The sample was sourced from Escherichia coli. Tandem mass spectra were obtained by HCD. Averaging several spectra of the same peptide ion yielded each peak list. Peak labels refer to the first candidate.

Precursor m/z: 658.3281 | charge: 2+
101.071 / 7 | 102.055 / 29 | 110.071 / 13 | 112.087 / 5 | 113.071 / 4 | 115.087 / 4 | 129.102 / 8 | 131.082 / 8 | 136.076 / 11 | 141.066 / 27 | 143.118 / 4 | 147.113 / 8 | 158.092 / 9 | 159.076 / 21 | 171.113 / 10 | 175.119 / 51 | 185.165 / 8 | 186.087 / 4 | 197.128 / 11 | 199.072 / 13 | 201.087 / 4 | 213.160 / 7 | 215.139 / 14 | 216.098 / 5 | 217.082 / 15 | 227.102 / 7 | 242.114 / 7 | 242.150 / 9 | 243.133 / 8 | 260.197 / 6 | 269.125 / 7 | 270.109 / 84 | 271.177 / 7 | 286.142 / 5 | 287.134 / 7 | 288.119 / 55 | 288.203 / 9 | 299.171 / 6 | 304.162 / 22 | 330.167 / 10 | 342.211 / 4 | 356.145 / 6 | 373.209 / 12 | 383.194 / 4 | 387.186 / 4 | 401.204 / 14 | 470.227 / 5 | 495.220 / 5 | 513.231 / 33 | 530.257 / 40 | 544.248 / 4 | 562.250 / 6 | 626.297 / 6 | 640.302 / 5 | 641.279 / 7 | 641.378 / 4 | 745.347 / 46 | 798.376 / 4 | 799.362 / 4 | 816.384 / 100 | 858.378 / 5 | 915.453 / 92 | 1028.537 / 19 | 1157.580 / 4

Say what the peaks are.
816.38 = y7, 915.45 = y8, 270.11 = b3-18, 288.12 = b3, 175.12 = y1, 745.35 = y6, 530.26 = y4, 513.23 = y4-17, 102.06 = Imm-E, 141.07 = b2-18, 304.16 = y2, 159.08 = b2, 1028.54 = y9, 217.08 = SE internal, 401.20 = b4, 215.14 = EI-28 internal, 199.07 = SE-18 internal, 373.21 = a4, 171.11 = VA internal, 330.17 = SEI internal, 158.09 = y1-17, 131.08 = a2, 185.17 = IV-28 internal, 243.13 = EI internal, 227.10 = PE internal, 287.13 = y2-17, 101.07 = Imm-Q, 213.16 = IV internal, 356.15 = PEE internal, 216.10 = SQ internal, 640.30 = y5-18, 112.09 = Imm-R-17, 1157.58 = y10, 798.38 = y7-18, 143.12 = VA-28 internal, 799.36 = y7-17, 383.19 = b4-18

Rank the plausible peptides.
ASEIVASQPEER
Assignment confidence: firm, 99%
Competing matches: nothing close

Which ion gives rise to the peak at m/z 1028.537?
For m/z 1028.537, the assignment is y9: the last 9 residues (IVASQPEER), charge 1+.